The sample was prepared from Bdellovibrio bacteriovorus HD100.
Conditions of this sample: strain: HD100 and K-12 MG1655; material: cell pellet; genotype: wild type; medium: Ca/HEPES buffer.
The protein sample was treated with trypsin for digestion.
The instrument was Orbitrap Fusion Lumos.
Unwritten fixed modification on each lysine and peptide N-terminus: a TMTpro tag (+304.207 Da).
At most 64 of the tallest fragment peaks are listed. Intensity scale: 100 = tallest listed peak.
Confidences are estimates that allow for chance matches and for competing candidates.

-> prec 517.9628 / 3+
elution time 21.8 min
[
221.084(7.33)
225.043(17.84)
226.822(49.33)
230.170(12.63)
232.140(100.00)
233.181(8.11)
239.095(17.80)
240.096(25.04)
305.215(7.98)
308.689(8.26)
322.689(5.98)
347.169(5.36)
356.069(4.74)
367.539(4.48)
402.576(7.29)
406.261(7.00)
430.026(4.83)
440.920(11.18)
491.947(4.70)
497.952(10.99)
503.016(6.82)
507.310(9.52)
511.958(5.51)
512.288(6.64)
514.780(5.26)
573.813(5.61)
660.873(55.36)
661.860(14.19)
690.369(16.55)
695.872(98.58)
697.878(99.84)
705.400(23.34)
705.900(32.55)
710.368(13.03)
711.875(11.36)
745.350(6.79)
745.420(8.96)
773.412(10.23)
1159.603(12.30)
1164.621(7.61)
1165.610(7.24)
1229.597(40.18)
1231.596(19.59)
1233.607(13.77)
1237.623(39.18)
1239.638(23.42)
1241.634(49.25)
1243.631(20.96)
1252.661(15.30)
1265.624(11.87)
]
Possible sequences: {"TTHEKDGR": "99%"}
Modifications: only the fixed ones | Error: +0.2 ppm | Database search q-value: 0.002 | Protein match: Transcriptional regulator, MarR family (Bd0646, Q6MQ39) | Residues: 115-122 | Observed mass: 1550.867 Da | Order taken from the database: G7-R8
Interpreted peaks: y2+ at 232.140, tag ion at 305.215, b3++ at 322.689, y3+ at 347.169, b1+ at 406.261, b2+ at 507.310, p-H2O+++ at 511.958, p-NH3+++ at 512.288, y6-NH3++ at 514.780, y7++ at 573.813, b6++ at 660.873, a4+ at 745.420, b4+ at 773.412